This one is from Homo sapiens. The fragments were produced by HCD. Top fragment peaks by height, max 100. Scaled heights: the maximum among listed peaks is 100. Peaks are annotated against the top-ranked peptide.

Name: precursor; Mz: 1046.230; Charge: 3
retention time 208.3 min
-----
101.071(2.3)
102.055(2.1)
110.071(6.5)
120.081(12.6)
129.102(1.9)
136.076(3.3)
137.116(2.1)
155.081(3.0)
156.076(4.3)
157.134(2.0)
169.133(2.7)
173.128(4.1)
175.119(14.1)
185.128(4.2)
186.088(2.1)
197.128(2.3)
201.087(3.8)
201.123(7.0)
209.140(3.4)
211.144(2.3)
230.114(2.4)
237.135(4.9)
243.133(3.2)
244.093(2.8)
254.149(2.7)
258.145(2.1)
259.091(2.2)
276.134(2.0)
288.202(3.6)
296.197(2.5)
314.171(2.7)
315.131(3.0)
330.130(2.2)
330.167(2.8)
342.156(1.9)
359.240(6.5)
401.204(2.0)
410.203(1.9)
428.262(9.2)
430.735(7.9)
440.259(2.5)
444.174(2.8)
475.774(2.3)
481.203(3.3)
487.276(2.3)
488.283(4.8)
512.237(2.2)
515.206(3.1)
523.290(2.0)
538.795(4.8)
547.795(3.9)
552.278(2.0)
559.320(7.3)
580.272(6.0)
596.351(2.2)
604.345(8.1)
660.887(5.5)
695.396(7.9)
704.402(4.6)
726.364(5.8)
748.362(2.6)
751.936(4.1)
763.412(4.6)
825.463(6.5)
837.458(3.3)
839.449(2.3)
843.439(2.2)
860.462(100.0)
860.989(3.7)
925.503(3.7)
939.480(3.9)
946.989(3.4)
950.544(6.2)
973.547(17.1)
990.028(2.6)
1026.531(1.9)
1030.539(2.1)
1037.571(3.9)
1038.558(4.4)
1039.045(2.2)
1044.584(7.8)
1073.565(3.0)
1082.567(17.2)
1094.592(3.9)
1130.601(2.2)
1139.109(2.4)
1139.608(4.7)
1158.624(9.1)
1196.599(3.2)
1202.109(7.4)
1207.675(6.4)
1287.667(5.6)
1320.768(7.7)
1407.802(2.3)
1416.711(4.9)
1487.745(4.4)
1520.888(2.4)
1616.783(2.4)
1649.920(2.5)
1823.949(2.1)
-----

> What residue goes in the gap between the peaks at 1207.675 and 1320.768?
A residue mass of 113.084, that of leucine or isoleucine (L/I), matches the observed gap of 113.093.

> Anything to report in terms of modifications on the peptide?
No reportable modification.

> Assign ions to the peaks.
| m/z | ion |
|---|---|
| 175.12 | y1 |
| 288.20 | y2 |
| 359.24 | y3 |
| 488.28 | y4 |
| 559.32 | y5 |
| 763.41 | y7 |
| 860.46 | y8 |
| 430.74 | y8++ |
| 973.55 | y9 |
| 487.28 | y9++ |
| 1044.58 | y10 |
| 1158.62 | y11 |
| 1287.67 | y12 |
| 1416.71 | y13 |
| 1487.75 | y14 |
| 1616.78 | y15 |
| 428.26 | b4 |
| 837.46 | b9 |
| 950.54 | b10 |
| 475.77 | b10++ |
| 1037.57 | b11 |
| 1094.59 | b12 |
| 547.80 | b12++ |
| 1207.68 | b13 |
| 604.35 | b13++ |
| 1320.77 | b14 |
| 660.89 | b14++ |
| 1407.80 | b15 |
| 704.40 | b15++ |
| 1520.89 | b16 |
| 1649.92 | b17 |
| 825.46 | b17++ |
| 860.99 | b18++ |
| 925.50 | b19++ |
| 990.03 | b20++ |
| 1082.57 | b22++ |
| 1139.11 | b23++ |
| 843.44 | y8-NH3 |
| 254.15 | b3-H2O |
| 538.80 | b12-H2O++ |
| 695.40 | b15-H2O++ |
| 751.94 | b16-H2O++ |
| 1073.57 | b22-H2O++ |
| 1130.60 | b23-NH3++ |
| 155.08 | GP internal |
| 157.13 | AL-CO internal |
| 173.13 | LS-CO internal |
| 185.13 | AL internal |
| 186.09 | NA internal |
| 201.09 | EA internal |
| 201.12 | LS internal |
| 211.14 | LP internal |
| 243.13 | LE internal |
| 244.09 | EN internal |
| 258.15 | LSG internal |
| 259.09 | EE internal |
| 276.13 | GFA internal |
| 314.17 | LEA internal |
| 315.13 | ENA internal |
| 330.13 | EAE internal |
| 330.17 | SLE internal |
| 401.20 | SLEA internal |
| 410.20 | PSGPA internal |
| 444.17 | AEEN internal |
| 523.29 | PSGPAL internal |
| 102.06 | imm. E |
| 120.08 | imm. F |
| 1139.61 | b23++ isotope |

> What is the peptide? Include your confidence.
SALRPSGPALSGLLSLEAEENALPGFAEALR (99%)